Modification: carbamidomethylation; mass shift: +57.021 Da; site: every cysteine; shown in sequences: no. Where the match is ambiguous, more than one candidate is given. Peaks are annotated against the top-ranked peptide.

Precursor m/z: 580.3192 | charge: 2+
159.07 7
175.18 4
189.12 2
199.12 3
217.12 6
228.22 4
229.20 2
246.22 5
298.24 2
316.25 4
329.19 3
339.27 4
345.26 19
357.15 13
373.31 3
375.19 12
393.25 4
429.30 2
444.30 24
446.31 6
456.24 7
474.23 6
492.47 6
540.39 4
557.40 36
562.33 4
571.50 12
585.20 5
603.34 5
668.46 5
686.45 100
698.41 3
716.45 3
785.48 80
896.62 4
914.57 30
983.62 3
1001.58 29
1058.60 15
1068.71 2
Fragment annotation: 686.45 = y6, 785.48 = y7, 557.40 = y5, 914.57 = y8, 1001.58 = y9, 444.30 = y4, 345.26 = y3, 1058.60 = y10, 357.15 = b4-18, 571.50 = precursor-18^2+, 375.19 = b4, 159.07 = b2, 456.24 = b5-18, 446.31 = a5, 474.23 = b5, 246.22 = b3, 603.34 = b6, 585.20 = b6-18, 668.46 = y6-18, 896.62 = y8-18, 228.22 = b3-18, 175.18 = y1, 393.25 = y7^2+, 540.39 = y5-17, 983.62 = y9-18, 698.41 = b7-18, 716.45 = b7
Top candidate: TGSEVEIVGLR (99%)
Modified residues: none | Formula: C49H86N14O18 | Share of listed intensity explained: 91% | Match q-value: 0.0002 | Order not fixed by the main ion series: G9-L10

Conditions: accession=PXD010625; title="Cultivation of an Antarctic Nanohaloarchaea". The digest was prepared with trypsin. The measurements were made on Orbitrap Fusion Lumos. The fragment scans are low resolution (about ±0.5 m/z).